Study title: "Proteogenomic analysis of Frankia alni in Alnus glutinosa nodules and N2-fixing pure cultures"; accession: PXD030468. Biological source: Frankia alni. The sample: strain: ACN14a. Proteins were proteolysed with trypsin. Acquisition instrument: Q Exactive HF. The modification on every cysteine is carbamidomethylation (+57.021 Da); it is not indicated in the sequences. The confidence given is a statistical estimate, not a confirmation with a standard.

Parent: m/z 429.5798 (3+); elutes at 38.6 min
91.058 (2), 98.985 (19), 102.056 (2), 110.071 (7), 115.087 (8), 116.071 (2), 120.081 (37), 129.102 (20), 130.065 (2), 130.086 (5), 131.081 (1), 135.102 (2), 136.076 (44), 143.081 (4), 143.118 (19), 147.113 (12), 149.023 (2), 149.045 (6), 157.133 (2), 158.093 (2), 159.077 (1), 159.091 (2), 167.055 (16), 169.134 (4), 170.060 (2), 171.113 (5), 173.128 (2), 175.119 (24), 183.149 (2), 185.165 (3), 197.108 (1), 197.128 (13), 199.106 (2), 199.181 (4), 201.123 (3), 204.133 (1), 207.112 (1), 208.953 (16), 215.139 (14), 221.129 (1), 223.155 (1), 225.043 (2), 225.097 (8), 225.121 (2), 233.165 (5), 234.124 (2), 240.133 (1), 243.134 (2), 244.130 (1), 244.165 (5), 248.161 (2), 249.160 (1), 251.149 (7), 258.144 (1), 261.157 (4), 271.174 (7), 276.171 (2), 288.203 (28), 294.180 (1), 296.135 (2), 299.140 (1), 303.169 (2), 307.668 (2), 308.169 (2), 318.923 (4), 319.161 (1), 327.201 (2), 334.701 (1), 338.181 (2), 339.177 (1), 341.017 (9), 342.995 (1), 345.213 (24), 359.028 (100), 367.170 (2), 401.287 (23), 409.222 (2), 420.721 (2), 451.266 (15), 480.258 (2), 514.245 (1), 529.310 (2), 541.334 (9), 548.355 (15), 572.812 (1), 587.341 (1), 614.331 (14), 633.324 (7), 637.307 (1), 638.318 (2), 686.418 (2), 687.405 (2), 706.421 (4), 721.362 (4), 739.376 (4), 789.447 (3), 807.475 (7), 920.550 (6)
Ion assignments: y1 at 175.12, y2 at 288.20, y3 at 401.29, y4 at 548.36, y6 at 706.42, y7 at 807.48, y8 at 920.55, y9(2+) at 529.31, b2 at 143.08, b4 at 367.17, b5 at 480.26, b7 at 638.32, b8 at 739.38, y1-17 at 158.09, y2-17 at 271.17, y7-18 at 789.45, b8-18 at 721.36, a2 at 115.09, a4 at 339.18, ASH internal at 296.14, SHL internal at 338.18, ASHL internal at 409.22, imm H at 110.07, imm F at 120.08
Candidates:
* AASHLTGTFLLR, probability 99%
Molecular formula: C58H95N17O16
Error: +2.6 ppm
Explained intensity: 29%
Bond coverage: 10 of 11
Source protein: Orotate phosphoribosyltransferase (pyrE, Q0RRU5)